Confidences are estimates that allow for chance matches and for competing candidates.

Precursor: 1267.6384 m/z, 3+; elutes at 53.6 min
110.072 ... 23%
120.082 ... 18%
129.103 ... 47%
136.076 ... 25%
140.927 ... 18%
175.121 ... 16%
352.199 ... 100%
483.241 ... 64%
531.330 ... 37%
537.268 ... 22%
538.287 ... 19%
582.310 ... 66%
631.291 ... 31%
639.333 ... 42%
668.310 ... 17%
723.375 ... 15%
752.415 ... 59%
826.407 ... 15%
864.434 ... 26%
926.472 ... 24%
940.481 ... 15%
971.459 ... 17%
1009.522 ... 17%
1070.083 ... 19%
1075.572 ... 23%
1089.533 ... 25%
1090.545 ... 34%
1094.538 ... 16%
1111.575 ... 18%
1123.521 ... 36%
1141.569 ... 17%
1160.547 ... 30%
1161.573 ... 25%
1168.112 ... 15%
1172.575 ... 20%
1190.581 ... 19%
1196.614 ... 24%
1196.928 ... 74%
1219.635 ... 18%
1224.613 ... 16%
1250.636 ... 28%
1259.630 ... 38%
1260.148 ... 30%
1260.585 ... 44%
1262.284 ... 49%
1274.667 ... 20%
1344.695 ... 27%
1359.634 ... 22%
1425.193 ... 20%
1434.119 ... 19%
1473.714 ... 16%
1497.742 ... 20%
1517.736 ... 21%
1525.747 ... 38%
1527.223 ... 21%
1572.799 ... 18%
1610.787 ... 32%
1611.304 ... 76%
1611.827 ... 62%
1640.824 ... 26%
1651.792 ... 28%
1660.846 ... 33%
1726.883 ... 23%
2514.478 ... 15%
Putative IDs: {"TIHMVGIGGSGMSGIAEVLLNLGYAVHGSDMSDSAVVR": 0.90}
Modifications: none; Theoretical neutral mass: 3799.8696 Da; Error: +6.3 ppm; Cleavages seen: 12 of 37; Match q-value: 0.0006; Neutral mass: 3799.893 Da; Stretches of unproven order: T1-H3, G8-M12, S13-A25, G28-D30, M31-D33, S34-V37
Peak labels: y1 (175.121) | y5 (531.330) | y8 (864.434) | y11 (1123.521) | y12 (1260.585) | y13 (1359.634) | b3 (352.199) | b4 (483.241) | b5 (582.310) | b6 (639.333) | b7 (752.415) | b12 (1141.569) | y32-H2O²⁺ (1572.799) | b31-H2O²⁺ (1525.747) | imm(H) (110.072) | imm(Y) (136.076)
Apparently also in the isolation window: EPSFGPAYNNLALAYFELGDFAK/2 at m/z 1267.62, with y5 (537.268) | y8 (926.472) | y9 (1089.533) | y12 (1344.695)

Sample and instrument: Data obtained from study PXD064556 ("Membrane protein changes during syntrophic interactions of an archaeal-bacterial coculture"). The study covers Nitratidesulfovibrio vulgaris str. Hildenborough and Methanococcus maripaludis S2. Sample details: material: whole cells; medium: CCMA medium, anaerobic, 37 °C; time: stationary phase. Digestion: trypsin. Instrument: Orbitrap Exploris 480, HCD.